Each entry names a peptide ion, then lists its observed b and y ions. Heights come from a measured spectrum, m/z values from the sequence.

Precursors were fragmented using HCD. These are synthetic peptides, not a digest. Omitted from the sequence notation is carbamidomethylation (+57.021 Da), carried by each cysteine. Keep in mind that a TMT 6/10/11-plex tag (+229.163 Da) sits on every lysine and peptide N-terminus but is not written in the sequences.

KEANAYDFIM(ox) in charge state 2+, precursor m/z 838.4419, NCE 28
	166.053 : 13 = y1
	279.137 : 15 = y2
	426.206 : 4 = y3
	486.798 : 5 = b5++
	541.233 : 2 = y4
	568.329 : 9 = b6++
	587.428 : 2 = b1
	625.843 : 98 = b7++
	699.377 : 100 = b8++
	716.471 : 2 = b2
	755.919 : 70 = b9++
	787.508 : 2 = b3
	901.551 : 2 = b4
	972.588 : 3 = b5
	1135.651 : 4 = b6
	1250.678 : 7 = b7
	1397.747 : 4 = b8
	1510.831 : 2 = b9

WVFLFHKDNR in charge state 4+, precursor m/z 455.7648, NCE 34
	175.119 : 6 = y1
	289.162 : 42 = y2
	300.173 : 21 = y5+++
	349.196 : 8 = y6+++
	381.227 : 20 = y4++
	386.891 : 4 = y7+++
	404.189 : 6 = y3
	416.250 : 24 = b1
	435.914 : 3 = y8+++
	449.756 : 77 = y5++
	472.957 : 2 = b7+++
	511.299 : 6 = b8+++
	515.318 : 69 = b2
	523.291 : 100 = y6++
	549.313 : 1 = b9+++
	579.833 : 46 = y7++
	653.367 : 15 = y8++
	662.386 : 51 = b3
	702.901 : 2 = y9++
	775.470 : 19 = b4
	922.539 : 5 = b5

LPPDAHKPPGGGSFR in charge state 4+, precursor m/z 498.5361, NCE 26
	175.119 : 2 = y1
	339.172 : 10 = y7++
	343.254 : 15 = b1
	387.698 : 100 = y8++
	406.585 : 57 = b7+++
	423.574 : 8 = y10+++
	430.745 : 18 = b6++
	438.936 : 8 = b8+++
	447.253 : 76 = y11+++
	490.294 : 1 = b10+++
	550.297 : 7 = y14+++
	557.319 : 2 = b13+++
	566.327 : 35 = y9++
	580.284 : 4 = y6
	606.342 : 2 = b14+++
	609.374 : 71 = b7++
	634.857 : 5 = y10++
	652.387 : 53 = b4
	670.375 : 2 = y11++
	677.337 : 20 = y7
	723.424 : 18 = b5
	727.889 : 2 = y12++
	774.389 : 45 = y8
	860.483 : 1 = b6

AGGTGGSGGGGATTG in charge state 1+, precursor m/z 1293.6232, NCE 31
	301.207 : 46 = b1
	358.229 : 19 = b2
	415.250 : 26 = b3
	516.298 : 58 = b4
	573.319 : 45 = b5
	630.341 : 53 = b6
	717.373 : 75 = b7
	774.394 : 44 = b8
	831.416 : 43 = b9
	888.437 : 57 = b10
	945.459 : 64 = b11
	1016.496 : 100 = b12
	1117.544 : 63 = b13
	1218.591 : 39 = b14

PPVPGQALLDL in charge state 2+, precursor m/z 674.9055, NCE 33
	132.102 : 3 = y1
	247.129 : 12 = y2
	360.213 : 5 = y3
	523.344 : 100 = b3
	677.418 : 5 = b5
	805.477 : 19 = b6
	826.467 : 7 = y8
	876.514 : 58 = b7
	989.598 : 32 = b8
	1102.682 : 5 = b9
	1217.709 : 2 = b10

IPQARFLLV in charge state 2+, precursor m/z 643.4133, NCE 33
	118.086 : 1 = y1
	231.170 : 8 = y2
	343.254 : 92 = b1
	344.254 : 10 = y3
	398.256 : 12 = b5++
	471.790 : 2 = b6++
	472.290 : 5 = y8++
	528.332 : 10 = b7++
	568.366 : 4 = b3
	584.874 : 25 = b8++
	647.424 : 2 = y5
	718.461 : 2 = y6
	795.504 : 2 = b5
	942.572 : 3 = b6
	943.572 : 100 = y8
	1055.656 : 3 = b7

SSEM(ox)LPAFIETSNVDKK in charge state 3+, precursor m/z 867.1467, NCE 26
	317.202 : 8 = b1
	367.270 : 100 = y2++
	376.276 : 8 = y1
	424.784 : 4 = y3++
	531.340 : 4 = y5++
	533.277 : 8 = b3
	574.856 : 4 = y6++
	625.379 : 19 = y7++
	689.901 : 8 = y8++
	733.534 : 8 = y2
	746.443 : 4 = y9++
	793.396 : 23 = b5
	819.977 : 4 = y10++
	848.561 : 12 = y3
	855.496 : 4 = y11++
	904.022 : 35 = y12++
	960.564 : 4 = y13++
	1061.672 : 4 = y5
	1108.555 : 8 = b8
	1142.119 : 4 = y16++
	1221.639 : 31 = b9
	1350.681 : 4 = b10
	1378.794 : 4 = y8
	1866.899 : 8 = b15